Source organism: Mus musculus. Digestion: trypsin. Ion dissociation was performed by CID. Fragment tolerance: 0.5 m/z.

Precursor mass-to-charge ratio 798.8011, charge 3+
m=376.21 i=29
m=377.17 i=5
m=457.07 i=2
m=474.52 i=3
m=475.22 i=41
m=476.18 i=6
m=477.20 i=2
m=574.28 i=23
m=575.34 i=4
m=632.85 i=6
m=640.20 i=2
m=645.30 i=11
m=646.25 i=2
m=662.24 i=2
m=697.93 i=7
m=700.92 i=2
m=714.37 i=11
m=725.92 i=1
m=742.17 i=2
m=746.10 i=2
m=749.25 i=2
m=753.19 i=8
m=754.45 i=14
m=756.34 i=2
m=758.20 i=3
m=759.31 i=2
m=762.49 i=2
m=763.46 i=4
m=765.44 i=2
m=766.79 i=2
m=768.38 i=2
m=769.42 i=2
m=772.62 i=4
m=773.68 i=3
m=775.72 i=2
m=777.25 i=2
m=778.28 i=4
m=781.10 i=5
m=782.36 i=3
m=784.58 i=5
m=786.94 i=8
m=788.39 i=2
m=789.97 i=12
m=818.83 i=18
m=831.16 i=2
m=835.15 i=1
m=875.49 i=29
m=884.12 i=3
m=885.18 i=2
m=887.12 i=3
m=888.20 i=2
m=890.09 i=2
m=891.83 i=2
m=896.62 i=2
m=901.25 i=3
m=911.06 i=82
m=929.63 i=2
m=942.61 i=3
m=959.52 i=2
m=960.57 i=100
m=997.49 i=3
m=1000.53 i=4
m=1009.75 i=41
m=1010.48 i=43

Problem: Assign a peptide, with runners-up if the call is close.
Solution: [TMT6plex]-EPALLPGSEAEAIELAVVK[TMT6plex]
Confidence: firm

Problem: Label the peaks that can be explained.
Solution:
- y1 +K[TMT6plex], 376.21
- y2 +V, 475.22
- y3 +V, 574.28
- y4 +A, 645.30
- y7 +IEL, 1000.53
- b13++, 754.45
- b14++ +E, 818.83
- b15++ +L, 875.49
- b16++ +A, 911.06
- b17++ +V, 960.57
- b18++ +V, 1010.48
- y1 isotope, 377.17
- y2 isotope, 476.18
- y3 isotope, 575.34
- y4 isotope, 646.25